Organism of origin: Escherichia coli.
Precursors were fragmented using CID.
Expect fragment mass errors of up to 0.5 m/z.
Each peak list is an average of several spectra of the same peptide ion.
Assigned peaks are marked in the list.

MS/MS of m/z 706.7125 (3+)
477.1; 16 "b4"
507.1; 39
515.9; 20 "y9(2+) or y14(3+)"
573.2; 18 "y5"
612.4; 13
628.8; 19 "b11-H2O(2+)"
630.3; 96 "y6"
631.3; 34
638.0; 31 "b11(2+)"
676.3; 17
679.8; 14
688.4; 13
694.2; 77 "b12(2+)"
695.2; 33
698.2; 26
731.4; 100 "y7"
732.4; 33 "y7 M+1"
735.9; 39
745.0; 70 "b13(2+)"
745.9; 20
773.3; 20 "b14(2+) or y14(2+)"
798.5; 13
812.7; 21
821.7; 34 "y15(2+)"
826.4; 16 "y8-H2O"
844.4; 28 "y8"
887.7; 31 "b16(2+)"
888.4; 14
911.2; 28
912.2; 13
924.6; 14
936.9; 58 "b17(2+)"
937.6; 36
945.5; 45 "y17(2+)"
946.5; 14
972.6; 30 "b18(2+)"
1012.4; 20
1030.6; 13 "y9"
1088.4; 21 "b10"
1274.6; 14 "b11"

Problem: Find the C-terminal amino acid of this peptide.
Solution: R, that is, arginine.

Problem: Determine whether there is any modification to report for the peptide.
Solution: None to report.

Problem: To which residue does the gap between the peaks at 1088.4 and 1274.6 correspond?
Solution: The gap is 186.2, which matches tryptophan (W), residue mass 186.1.

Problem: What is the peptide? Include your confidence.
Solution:
1. VEFTPGKDTLWLTGDLVAR | secure

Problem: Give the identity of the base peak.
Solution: The identity of the m/z 731.4 peak is y7: the last 7 residues (TGDLVAR), charge 1+.

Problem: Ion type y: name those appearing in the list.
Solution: y5, y6, y7, y8, y9, y15 and y17.